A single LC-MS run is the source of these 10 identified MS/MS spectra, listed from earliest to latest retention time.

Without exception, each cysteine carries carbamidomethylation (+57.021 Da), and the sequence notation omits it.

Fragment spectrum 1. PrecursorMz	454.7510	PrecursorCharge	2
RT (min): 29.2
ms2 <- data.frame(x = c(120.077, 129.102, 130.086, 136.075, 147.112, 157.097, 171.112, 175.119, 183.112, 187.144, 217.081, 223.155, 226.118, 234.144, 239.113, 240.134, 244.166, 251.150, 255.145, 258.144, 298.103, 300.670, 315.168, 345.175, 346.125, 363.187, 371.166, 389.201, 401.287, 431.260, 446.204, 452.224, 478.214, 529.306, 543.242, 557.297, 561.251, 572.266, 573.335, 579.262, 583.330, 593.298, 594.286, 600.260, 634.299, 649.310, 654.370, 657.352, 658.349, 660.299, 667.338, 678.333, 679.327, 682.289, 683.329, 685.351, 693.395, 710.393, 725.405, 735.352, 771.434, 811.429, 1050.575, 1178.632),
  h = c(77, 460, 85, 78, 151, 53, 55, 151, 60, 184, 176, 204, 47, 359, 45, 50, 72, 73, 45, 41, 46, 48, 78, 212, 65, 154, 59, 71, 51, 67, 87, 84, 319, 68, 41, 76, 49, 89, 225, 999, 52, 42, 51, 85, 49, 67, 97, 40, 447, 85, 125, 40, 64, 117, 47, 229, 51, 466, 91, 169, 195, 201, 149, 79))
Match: HIEAVSPR (highly likely, 90%)
Peak identities:
175.119  y1
223.155  a2
226.118  b4^2
251.150  b2
255.145  y2-NH3
529.306  y5
658.349  y6
771.434  y7
Apparently also in the isolation window: LKEEGAGVTDESK, charge 3, m/z 454.90; its peaks: y1 147.112, y2 234.144, y3 363.187, y4 478.214, y5 579.262, y6 678.333, b7 685.351, y7 735.352

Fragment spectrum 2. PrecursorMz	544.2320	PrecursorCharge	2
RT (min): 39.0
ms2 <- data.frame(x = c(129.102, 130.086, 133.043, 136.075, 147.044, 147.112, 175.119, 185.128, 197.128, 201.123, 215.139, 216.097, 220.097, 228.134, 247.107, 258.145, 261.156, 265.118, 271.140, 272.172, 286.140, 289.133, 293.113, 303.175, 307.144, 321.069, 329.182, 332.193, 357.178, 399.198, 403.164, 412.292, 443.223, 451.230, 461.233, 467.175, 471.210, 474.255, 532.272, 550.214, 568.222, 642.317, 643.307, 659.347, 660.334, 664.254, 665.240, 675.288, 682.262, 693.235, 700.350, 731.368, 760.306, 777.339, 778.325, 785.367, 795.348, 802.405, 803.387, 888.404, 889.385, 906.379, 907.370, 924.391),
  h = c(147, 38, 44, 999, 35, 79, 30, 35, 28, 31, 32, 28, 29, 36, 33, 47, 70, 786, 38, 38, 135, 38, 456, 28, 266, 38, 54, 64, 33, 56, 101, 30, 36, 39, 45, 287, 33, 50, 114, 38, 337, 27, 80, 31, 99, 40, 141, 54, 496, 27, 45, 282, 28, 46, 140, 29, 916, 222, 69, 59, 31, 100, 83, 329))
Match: YELNTCCK (almost certain, 99%)
Peak identities:
129.102  y1-H2O
130.086  y1-NH3
133.043  immonium C(cam)
136.075  immonium Y
147.112  y1
216.097  NT internal
228.134  LN internal
265.118  a2
289.133  y2-H2O
293.113  b2
307.144  y2
321.069  CC internal
329.182  LNT internal
467.175  y3
550.214  y4-H2O
568.222  y4
664.254  y5-H2O
665.240  y5-NH3
682.262  y5
777.339  y6-H2O
778.325  y6-NH3
795.348  y6
906.379  y7-H2O
907.370  y7-NH3
924.391  y7
Apparently also in the isolation window: GDIAAQAEANK, charge 2, m/z 544.27; its peaks: y2 261.156, b3 286.140, y3 332.193, b4 357.178, y4 461.233, y5 532.272, y6 660.334, y7 731.368, y8 802.405

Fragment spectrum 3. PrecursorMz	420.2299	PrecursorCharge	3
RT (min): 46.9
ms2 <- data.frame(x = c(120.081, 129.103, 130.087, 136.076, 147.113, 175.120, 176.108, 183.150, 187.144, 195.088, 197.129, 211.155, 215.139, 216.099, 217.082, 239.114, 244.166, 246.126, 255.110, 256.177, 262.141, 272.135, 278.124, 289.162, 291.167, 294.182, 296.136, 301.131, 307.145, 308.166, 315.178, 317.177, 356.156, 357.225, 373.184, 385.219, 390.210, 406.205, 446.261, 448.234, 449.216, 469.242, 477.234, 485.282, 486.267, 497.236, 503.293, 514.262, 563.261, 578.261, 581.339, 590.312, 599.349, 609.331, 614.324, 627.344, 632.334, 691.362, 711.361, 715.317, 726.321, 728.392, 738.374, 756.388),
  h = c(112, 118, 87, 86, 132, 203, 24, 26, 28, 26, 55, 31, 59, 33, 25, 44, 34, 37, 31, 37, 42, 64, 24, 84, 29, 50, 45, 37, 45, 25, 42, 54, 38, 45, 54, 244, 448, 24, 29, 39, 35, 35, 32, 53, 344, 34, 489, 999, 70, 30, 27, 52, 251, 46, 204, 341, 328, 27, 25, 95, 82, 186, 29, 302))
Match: RVEELELTNR (almost certain, 99%)
Peak identities:
120.081  b2-NH3^2
175.120  y1
187.144  LT-CO internal
197.129  LT-H2O internal
215.139  LT internal
216.099  TN internal
256.177  b2
272.135  y2-NH3
289.162  y2
357.225  a3
373.184  y3-NH3
385.219  b3
390.210  y3
485.282  y4-H2O
486.267  y4-NH3
497.236  b4-NH3
503.293  y4
514.262  b4
599.349  a5
609.331  b5-H2O
614.324  y5-H2O
627.344  b5
632.334  y5
728.392  y6-NH3
738.374  b6-H2O
756.388  b6

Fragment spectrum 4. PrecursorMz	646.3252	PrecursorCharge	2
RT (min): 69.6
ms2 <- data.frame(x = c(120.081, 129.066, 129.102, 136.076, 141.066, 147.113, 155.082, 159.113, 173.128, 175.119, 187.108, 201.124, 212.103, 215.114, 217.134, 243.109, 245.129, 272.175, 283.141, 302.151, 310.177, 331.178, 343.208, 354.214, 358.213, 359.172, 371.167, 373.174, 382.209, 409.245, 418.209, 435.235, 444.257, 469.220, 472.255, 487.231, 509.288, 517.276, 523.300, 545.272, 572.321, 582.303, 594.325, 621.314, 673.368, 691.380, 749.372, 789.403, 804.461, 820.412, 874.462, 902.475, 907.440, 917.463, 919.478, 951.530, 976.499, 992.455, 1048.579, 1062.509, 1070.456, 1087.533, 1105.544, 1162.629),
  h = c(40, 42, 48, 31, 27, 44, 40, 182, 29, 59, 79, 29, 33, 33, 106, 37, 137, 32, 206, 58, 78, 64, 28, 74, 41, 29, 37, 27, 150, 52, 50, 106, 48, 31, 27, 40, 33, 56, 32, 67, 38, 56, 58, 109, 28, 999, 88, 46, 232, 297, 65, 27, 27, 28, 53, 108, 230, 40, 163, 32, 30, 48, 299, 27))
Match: SVEGVAQWPYR (almost certain, 99%)
Peak identities:
136.076  immonium Y
159.113  a2
175.119  y1
187.108  b2
373.174  b4
418.209  y3-NH3
435.235  y3
621.314  y4
749.372  y5
820.412  y6
919.478  y7
976.499  y8
1087.533  y9-H2O
1105.544  y9

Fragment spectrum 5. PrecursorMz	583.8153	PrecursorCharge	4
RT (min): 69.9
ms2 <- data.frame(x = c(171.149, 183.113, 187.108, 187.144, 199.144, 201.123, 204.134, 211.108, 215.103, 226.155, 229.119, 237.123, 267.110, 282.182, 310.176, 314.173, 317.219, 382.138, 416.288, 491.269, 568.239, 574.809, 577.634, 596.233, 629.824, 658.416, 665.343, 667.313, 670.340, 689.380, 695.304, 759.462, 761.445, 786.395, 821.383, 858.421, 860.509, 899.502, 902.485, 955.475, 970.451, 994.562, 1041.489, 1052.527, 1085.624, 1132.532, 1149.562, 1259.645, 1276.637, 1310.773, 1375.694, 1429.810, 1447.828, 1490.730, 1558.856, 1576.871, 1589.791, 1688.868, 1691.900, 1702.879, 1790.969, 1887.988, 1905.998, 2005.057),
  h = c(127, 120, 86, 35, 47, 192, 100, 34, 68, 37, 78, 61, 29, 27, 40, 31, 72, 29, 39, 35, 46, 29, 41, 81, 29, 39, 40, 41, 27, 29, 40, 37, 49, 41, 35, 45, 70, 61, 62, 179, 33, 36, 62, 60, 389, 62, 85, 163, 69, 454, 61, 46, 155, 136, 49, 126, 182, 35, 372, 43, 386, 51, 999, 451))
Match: EVVVDVDEHPKPQTTLEVLGK (almost certain, 99%)
Peak identities:
171.149  VV-CO internal
187.108  y2-NH3
199.144  VV internal
201.123  a2
204.134  y2
211.108  b2-H2O
215.103  VD internal
226.155  PK internal
229.119  b2
267.110  EH internal
310.176  b3-H2O
314.173  VVD internal
317.219  y3
382.138  DEH internal
416.288  y4
658.416  y6
670.340  PQTTLE internal
759.462  y7
860.509  y8
1085.624  y10
1310.773  y12
1429.810  y13-H2O
1447.828  y13
1558.856  y14-H2O
1576.871  y14
1691.900  y15
1790.969  y16
1887.988  y17-H2O
1905.998  y17
2005.057  y18

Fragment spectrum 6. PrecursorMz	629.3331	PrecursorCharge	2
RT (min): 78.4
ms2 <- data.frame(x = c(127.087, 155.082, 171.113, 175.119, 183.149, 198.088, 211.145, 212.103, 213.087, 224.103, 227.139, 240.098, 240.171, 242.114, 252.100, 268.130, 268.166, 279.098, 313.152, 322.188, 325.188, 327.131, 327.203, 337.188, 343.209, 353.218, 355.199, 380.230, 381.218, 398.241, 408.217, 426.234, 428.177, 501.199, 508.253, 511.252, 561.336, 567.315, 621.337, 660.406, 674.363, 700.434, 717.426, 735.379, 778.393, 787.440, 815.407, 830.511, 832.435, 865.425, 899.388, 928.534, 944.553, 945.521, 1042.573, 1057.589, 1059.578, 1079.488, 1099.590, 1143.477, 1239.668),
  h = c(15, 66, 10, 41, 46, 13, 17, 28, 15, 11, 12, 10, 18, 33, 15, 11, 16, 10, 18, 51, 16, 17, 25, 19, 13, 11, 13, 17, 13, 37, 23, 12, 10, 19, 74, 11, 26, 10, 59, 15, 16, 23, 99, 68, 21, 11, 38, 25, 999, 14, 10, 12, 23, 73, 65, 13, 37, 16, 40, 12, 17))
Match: ASGPLPNIGEFR (almost certain, 99%)
Peak identities:
127.087  GP-CO internal
155.082  GP internal
171.113  IG internal
175.119  y1
183.149  PL-CO internal
198.088  b3-H2O
211.145  PL internal
212.103  PN internal
224.103  SGP-H2O internal
242.114  SGP internal
268.166  GPL internal
313.152  b4
322.188  y2
325.188  LPN internal
355.199  SGPL internal
398.241  a5
426.234  b5
508.253  y4
511.252  PNIGE internal
621.337  y5
735.379  y6
815.407  y7-NH3
832.435  y7
945.521  y8
1042.573  y9
1099.590  y10

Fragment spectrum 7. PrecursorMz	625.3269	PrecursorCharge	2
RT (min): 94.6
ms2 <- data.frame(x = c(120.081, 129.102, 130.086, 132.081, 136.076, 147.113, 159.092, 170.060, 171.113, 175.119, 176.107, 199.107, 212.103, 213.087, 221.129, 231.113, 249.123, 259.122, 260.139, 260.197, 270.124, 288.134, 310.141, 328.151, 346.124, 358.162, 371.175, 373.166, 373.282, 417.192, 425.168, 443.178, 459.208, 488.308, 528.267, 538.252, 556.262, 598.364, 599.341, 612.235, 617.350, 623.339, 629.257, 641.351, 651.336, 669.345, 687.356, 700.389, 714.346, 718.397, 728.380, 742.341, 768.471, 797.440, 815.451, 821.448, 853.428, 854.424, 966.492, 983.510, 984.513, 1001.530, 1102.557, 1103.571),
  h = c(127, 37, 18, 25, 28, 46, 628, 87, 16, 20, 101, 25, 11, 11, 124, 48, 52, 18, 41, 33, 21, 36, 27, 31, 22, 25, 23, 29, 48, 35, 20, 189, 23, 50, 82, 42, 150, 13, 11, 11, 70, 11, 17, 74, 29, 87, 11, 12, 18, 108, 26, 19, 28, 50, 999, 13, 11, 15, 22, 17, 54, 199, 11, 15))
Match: FTWPTEDLLK (almost certain, 99%)
Peak identities:
120.081  immonium F
129.102  y1-H2O
130.086  y1-NH3
147.113  y1
159.092  immonium W
171.113  PT-CO internal
199.107  PT internal
221.129  a2
231.113  b2-H2O
249.123  b2
260.139  TW-CO internal
260.197  y2
270.124  TW-H2O internal
288.134  TW internal
310.141  PTE-H2O internal
328.151  PTE internal
346.124  TED internal
358.162  EDL internal
373.282  y3
417.192  b3-H2O
443.178  PTED internal
459.208  TEDL internal
488.308  y4
556.262  PTEDL internal
599.341  y5-H2O
617.350  y5
669.345  PTEDLL internal
700.389  y6-H2O
718.397  y6
797.440  y7-H2O
815.451  y7
983.510  y8-H2O
1001.530  y8

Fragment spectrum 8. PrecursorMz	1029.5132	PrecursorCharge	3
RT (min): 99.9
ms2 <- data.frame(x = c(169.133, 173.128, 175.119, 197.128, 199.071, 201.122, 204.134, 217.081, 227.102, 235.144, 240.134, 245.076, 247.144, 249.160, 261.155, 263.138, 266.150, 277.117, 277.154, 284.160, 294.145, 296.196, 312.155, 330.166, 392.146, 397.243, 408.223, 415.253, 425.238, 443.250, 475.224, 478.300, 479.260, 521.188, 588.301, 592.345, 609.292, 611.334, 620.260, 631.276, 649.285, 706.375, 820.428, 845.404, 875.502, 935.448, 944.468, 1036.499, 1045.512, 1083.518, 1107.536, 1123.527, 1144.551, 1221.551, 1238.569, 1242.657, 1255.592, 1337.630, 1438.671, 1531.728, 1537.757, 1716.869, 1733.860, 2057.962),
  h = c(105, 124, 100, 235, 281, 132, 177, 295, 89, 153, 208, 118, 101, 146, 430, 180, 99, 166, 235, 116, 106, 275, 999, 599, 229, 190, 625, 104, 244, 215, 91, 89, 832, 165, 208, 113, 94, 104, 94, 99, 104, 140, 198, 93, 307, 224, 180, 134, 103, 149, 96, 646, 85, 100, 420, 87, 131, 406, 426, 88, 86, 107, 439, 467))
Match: ESIIYVFEDEKPVVTVDSTDNNIAFGGK (almost certain, 99%)
Peak identities:
169.133  PV-CO internal
173.128  SI-CO internal
197.128  PV internal
199.071  b2-H2O
201.122  SI internal
204.134  y2
217.081  b2
235.144  YV-CO internal
240.134  y5^2
245.076  ED internal
247.144  VF internal
249.160  IY-CO internal
261.155  y3
263.138  YV internal
277.117  FE internal
277.154  IY internal
296.196  PVV internal
312.155  b3-H2O
330.166  b3
392.146  FED internal
397.243  PVVT internal
408.223  y4
415.253  a4
425.238  b4-H2O
443.250  b4
479.260  y5
521.188  FEDE internal
588.301  b5-H2O
592.345  y6
611.334  PVVTVD internal
820.428  y8
935.448  y9
1036.499  y10
1123.527  y11
1238.569  y12
1337.630  y13
1438.671  y14
1537.757  y15
1733.860  y17

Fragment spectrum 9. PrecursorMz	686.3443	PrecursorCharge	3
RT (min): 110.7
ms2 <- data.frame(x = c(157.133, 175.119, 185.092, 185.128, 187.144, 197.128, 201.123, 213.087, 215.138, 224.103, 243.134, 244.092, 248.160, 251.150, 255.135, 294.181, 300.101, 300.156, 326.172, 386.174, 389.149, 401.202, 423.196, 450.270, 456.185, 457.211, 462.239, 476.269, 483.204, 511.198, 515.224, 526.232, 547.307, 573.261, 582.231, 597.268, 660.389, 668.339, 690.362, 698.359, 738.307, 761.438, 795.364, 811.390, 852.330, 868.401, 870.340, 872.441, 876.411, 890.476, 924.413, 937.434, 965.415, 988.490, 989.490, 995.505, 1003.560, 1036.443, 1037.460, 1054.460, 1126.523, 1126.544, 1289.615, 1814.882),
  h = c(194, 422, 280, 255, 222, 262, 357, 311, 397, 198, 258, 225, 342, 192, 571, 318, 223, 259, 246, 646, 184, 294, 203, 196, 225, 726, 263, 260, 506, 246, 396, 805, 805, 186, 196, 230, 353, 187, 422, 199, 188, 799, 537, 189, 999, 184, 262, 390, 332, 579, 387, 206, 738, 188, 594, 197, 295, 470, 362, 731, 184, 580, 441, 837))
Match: ETEQMHNIALETIADITK (highly likely, 90%)
Peak identities:
213.087  b2-H2O
248.160  y2
300.156  IAD internal
389.149  EQM internal
401.202  TIAD internal
476.269  y4
483.204  b8-H2O^2
547.307  y5
660.389  y6
761.438  y7
852.330  b7-H2O
870.340  b7
890.476  y8
965.415  b8-H2O
1003.560  y9
1036.443  b9-H2O
1054.460  b9

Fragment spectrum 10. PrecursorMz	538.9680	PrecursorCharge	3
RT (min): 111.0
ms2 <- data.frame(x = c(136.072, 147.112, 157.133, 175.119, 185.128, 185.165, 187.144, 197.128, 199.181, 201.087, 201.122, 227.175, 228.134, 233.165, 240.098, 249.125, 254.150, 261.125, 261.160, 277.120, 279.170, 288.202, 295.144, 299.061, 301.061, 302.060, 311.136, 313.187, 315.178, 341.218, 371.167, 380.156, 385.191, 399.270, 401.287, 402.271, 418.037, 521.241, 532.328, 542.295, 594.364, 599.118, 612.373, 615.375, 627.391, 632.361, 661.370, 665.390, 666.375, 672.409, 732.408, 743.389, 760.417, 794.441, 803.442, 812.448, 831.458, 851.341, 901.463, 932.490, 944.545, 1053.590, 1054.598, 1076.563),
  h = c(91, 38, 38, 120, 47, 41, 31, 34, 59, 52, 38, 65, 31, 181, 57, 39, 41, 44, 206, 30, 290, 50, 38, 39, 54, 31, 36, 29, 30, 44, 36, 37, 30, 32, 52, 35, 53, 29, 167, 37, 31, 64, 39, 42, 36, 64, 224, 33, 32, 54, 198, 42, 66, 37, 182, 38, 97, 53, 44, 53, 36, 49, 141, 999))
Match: QVLLSAAEAAEMILR (almost certain, 99%)
Peak identities:
175.119  y1
228.134  b2
288.202  y2
341.218  b3
401.287  y3
532.328  y4
594.364  b6-H2O
612.373  b6
661.370  y5
665.390  b7-H2O
666.375  b7-NH3
732.408  y6
794.441  b8-H2O
803.442  y7
812.448  b8
932.490  y8
Apparently also in the isolation window: ILLANFLAQTEALAK, charge 3, m/z 539.32; its peaks: y1 147.112, b2 227.175, y4 402.271, y6 632.361, b6 672.409, y7 760.417, y8 831.458, y9 944.545

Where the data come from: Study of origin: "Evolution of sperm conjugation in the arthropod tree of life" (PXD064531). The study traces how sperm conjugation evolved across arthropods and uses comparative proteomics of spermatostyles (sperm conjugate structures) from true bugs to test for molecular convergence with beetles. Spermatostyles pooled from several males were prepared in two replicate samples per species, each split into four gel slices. Recorded for this sample: organism: Cuerna striata; material: spermatostyles (pooled from several males); extract: SDS-PAGE gel slice, in-gel tryptic digest; fraction: gel slice 2. Digestion was done with trypsin. Instrument | Orbitrap Fusion Lumos.